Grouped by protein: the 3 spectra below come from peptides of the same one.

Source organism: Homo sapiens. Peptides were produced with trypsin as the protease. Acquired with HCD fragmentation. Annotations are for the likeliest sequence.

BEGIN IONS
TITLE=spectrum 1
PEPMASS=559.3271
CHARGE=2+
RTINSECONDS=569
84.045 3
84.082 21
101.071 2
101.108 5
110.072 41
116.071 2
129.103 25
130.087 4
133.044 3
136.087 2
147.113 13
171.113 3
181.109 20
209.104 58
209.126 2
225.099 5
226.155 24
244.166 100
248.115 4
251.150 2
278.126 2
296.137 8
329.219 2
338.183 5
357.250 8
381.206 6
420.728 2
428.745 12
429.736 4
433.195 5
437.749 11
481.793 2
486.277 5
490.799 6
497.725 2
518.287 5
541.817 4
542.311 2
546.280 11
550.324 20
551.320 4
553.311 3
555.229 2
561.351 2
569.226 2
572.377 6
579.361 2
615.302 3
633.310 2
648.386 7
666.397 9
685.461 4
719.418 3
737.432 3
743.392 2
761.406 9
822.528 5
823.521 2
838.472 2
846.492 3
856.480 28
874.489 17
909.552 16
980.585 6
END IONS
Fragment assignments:
147.113,y1 +K
244.166,y2 +P
357.250,y3 +L
572.377,y5 +SK
685.461,y6 +I
822.528,y7 +H
909.552,y8 +S
980.585,y9 +A
490.799,y9^2+
209.104,b2 +HA
296.137,b3 +S
433.195,b4 +H
546.280,b5 +I
633.310,b6 +S
761.406,b7 +K
381.206,b7^2+
874.489,b8 +L
437.749,b8^2+
486.277,b9^2+ +P
129.103,y1-H2O
130.087,y1-NH3
226.155,y2-H2O
481.793,y9-H2O^2+
278.126,b3-H2O
615.302,b6-H2O
743.392,b7-H2O
856.480,b8-H2O
428.745,b8-H2O^2+
181.109,a2
518.287,a5
846.492,a8
550.324,precursor-H2O^2+
225.099,internal-SH
251.150,internal-HI
329.219,internal-ISK
338.183,internal-SHI
84.082,imm K-NH3
101.108,imm K
110.072,imm H
Putative peptide: HASHISKLPK (0.99)

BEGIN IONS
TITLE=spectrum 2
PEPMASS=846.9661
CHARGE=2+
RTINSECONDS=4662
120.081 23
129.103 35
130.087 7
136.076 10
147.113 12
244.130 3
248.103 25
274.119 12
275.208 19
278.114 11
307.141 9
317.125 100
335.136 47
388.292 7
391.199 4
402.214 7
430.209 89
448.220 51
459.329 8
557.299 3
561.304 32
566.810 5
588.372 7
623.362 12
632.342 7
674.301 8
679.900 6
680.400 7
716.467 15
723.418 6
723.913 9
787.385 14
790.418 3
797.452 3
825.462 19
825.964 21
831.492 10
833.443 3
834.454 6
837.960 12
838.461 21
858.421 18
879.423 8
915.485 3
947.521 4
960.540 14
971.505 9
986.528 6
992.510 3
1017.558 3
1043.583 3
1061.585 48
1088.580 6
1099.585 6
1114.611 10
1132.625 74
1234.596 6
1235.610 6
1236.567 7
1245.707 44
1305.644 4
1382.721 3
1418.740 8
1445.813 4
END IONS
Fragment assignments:
147.113,y1 +K
275.208,y2 +K
388.292,y3 +L
459.329,y4 +A
588.372,y5 +E
716.467,y6 +K
831.492,y7 +D
960.540,y8 +E
1061.585,y9 +T
1132.625,y10 +A
566.810,y10^2+
1245.707,y11 +L
623.362,y11^2+
679.900,y12^2+ +L
1445.813,y13 +S
723.418,y13^2+
248.103,b2 +(+43.01)-GF
335.136,b3 +S
448.220,b4 +L
561.304,b5 +L
632.342,b6 +A
1234.596,b11
1305.644,b12 +A
129.103,y1-H2O
130.087,y1-NH3
1043.583,y9-H2O
1114.611,y10-H2O
317.125,b3-H2O
430.209,b4-H2O
307.141,a3
837.960,precursor-H2O^2+
244.130,internal-DK
120.081,imm F
680.400,y12^2+ M+1
838.461,precursor-H2O^2+ M+1
1235.610,b11 M+1
Putative peptide: (+43.01)-GFSLLATEDKEALKK (0.99)

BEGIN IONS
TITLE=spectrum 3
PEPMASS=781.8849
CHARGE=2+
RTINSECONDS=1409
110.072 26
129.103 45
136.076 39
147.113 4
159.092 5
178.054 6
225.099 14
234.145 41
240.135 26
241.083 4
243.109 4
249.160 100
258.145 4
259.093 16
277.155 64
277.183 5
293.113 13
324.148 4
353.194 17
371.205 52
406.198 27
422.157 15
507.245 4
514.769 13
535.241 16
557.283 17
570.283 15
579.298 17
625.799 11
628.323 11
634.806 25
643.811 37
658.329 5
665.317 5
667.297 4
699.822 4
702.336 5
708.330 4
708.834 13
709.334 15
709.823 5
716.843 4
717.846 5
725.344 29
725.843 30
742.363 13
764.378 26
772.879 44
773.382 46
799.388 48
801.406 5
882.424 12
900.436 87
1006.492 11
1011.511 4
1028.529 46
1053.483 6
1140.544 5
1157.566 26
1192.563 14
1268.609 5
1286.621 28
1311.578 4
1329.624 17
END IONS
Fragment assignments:
147.113,y1 +K
234.145,y2 +S
371.205,y3 +H
557.283,y4 +W
628.323,y5 +A
742.363,y6 +N
799.388,y7 +G
900.436,y8 +T
1028.529,y9 +K
514.769,y9^2+
1157.566,y10 +E
1286.621,y11 +E
643.811,y11^2+
725.344,y12^2+ +Y
277.155,b2 +LY
406.198,b3 +E
535.241,b4 +E
764.378,b6 +KT
1006.492,b9 +GNA
1192.563,b10 +W
1329.624,b11 +H
665.317,b11^2+
708.834,b12^2+ +S
129.103,y1-H2O
353.194,y3-H2O
882.424,y8-H2O
1011.511,y9-NH3
1140.544,y10-NH3
570.283,y10-H2O^2+
1268.609,y11-H2O
634.806,y11-H2O^2+
699.822,b12-H2O^2+
249.160,a2
507.245,a4
772.879,precursor-H2O^2+
225.099,internal-HS
240.135,internal-EK-H2O
241.083,internal-EE-H2O
243.109,internal-GNA
258.145,internal-EK
259.093,internal-EE
293.113,internal-YE
324.148,internal-WH
422.157,internal-YEE
110.072,imm H
136.076,imm Y
159.092,imm W
709.334,b12^2+ M+1
725.843,y12^2+ M+1
773.382,precursor-H2O^2+ M+1
Putative peptide: LYEEKTGNAWHSK (0.99)

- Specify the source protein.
  Poly [ADP-ribose] polymerase 1 (PARP1, P09874).

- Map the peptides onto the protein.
  GFSLLATEDKEALKK (183-197), LYEEKTGNAWHSK (617-629), HASHISKLPK (934-943).

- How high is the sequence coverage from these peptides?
  Sequence coverage: 38/1014 residues, 4%.